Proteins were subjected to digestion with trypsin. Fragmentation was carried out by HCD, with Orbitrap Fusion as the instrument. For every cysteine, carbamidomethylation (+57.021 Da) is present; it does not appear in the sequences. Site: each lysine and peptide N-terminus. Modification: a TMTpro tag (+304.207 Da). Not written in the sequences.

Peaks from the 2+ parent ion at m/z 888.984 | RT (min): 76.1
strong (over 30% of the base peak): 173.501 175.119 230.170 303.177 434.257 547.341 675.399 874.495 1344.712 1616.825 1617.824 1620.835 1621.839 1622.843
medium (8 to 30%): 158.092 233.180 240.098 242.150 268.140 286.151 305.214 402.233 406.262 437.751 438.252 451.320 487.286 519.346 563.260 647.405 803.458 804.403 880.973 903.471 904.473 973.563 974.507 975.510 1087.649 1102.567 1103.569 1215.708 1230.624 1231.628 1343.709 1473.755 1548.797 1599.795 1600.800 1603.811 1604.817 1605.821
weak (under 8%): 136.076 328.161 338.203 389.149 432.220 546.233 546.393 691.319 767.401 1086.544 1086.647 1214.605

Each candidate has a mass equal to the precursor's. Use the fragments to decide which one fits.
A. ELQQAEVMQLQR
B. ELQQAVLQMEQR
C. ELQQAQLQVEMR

Choose B, ELQQAVLQMEQR. How many b and y ions does each candidate match? 12 for A, 18 for B and 11 for C.

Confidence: 99%
Ions assigned:
y1: 175.12
y2: 303.18
y3: 432.22
y4: 563.26
y5: 691.32
y6: 804.40
y7: 903.47
y8: 974.51
y9: 1102.57
y10: 1230.62
y11: 1343.71
b1: 434.26
b2: 547.34
b3: 675.40
b4: 803.46
b5: 874.50
b6: 973.56
b7: 1086.65
y1-17: 158.09
y2-17: 286.15
y4-17: 546.23
a1: 406.26
a2: 519.35
a3: 647.41
int(QQA): 328.16
int(QME): 389.15
whole tag: 305.21
y7 M+1: 904.47